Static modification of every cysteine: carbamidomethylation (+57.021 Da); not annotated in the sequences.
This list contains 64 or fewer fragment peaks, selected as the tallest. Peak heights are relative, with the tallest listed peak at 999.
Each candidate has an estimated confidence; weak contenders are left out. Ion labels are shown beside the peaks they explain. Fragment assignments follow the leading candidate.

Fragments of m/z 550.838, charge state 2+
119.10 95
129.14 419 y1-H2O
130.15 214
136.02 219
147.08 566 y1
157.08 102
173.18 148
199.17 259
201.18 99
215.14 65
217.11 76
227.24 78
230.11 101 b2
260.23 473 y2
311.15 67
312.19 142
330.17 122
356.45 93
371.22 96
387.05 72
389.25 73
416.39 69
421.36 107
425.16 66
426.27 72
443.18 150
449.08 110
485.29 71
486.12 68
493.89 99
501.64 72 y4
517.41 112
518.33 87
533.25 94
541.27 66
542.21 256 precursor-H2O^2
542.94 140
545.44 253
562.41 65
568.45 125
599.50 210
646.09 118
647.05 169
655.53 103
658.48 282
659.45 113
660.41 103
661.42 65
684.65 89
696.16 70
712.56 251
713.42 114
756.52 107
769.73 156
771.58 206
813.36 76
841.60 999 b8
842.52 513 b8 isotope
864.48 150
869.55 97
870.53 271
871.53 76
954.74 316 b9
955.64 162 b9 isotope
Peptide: KTGSPEIKLK - 0.40 or KDKEVIQLK - 0.25 or RDTLLLELK - 0.15 or other - 0.20
More than one sequence is compatible with the scan.
Observed mass: 1099.661 Da

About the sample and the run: The origin of the sample is Homo sapiens. Digest: trypsin. Precursors were fragmented using HCD; instrument: Orbitrap Fusion. Low-resolution MS/MS; allow 0.5 m/z on fragment masses.